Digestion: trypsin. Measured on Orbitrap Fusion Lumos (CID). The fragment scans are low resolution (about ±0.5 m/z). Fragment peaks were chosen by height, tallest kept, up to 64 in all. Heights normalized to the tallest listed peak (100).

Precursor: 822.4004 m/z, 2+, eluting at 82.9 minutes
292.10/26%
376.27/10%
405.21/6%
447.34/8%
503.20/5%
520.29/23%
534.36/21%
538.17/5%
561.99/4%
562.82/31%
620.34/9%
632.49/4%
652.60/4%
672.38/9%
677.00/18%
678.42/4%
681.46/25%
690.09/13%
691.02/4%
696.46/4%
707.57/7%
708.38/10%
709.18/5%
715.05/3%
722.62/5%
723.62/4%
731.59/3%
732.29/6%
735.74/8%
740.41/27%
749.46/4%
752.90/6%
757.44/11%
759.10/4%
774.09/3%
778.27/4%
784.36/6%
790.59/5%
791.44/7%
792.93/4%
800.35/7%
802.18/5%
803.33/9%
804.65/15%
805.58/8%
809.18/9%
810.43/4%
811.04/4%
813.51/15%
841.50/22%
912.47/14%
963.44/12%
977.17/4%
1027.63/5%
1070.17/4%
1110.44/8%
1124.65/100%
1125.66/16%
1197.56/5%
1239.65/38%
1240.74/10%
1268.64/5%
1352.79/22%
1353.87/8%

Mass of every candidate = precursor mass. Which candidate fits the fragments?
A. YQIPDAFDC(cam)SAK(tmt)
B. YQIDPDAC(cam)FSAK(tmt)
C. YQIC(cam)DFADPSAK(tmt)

YQIDPDAC(cam)FSAK(tmt) (B). How many b and y ions match? 15 for A, 23 for B and 13 for C.

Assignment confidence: almost certain
Fragment assignments: 1124.65 (y8), 1239.65 (y9), 562.82 (y8++), 292.10 (b2), 681.46 (y4), 520.29 (b4), 841.50 (y5), 1352.79 (y10), 534.36 (y3), 677.00 (y10++), 1125.66 (y8 isotope), 813.51 (precursor-H2O++), 912.47 (y6), 963.44 (b8), 1240.74 (y9 isotope), 376.27 (y1), 803.33 (b7), 620.34 (y9++), 447.34 (y2), 1110.44 (b9), 1353.87 (y10 isotope), 405.21 (b3), 732.29 (b6), 1268.64 (b11), 1027.63 (y7), 503.20 (b4-NH3), 1197.56 (b10)